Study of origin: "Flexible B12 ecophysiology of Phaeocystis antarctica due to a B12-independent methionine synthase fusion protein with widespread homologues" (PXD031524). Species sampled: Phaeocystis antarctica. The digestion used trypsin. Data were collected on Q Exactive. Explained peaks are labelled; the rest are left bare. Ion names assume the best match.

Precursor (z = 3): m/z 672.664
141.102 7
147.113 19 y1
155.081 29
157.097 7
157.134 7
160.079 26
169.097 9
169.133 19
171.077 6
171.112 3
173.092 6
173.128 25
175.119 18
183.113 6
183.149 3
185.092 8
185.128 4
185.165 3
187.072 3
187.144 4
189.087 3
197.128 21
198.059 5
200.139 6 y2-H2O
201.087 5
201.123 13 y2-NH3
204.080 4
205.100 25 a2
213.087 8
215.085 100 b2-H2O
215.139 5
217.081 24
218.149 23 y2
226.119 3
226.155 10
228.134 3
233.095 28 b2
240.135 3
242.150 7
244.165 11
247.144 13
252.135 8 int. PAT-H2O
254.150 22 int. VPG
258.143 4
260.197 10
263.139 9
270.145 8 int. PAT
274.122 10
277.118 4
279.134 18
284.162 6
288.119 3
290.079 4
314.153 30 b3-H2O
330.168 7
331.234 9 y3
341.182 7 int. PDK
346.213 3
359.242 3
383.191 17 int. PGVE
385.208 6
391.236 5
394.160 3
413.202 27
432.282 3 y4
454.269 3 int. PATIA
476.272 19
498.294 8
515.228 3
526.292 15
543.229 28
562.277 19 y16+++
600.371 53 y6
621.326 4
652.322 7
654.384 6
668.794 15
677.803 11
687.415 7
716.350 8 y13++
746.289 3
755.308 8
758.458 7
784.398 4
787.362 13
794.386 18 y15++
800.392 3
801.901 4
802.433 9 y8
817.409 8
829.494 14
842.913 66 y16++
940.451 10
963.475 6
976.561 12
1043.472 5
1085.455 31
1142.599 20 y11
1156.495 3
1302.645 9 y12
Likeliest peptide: MTVPGVEC[Carbamidomethyl]PDKSDPATIAK
Assignment confidence: firm, 99%
Modified residues: carbamidomethylation on C8 | Formula: C85H142N22O30S2 | Theoretical neutral mass: 2014.9704 Da | Bonds covered: 12 of 18 | Protein: Fructose-bisphosphate aldolase (PANT1444_LOCUS15377, A0A7S0EZV7) | Protein positions: 237-255 | Taxon: Phaeocystis antarctica | Cleavage: one end was not made by the enzyme | Residues the ladder does not order: M1-T2, G5-V6, P9-K11, S12-D13, P14-A15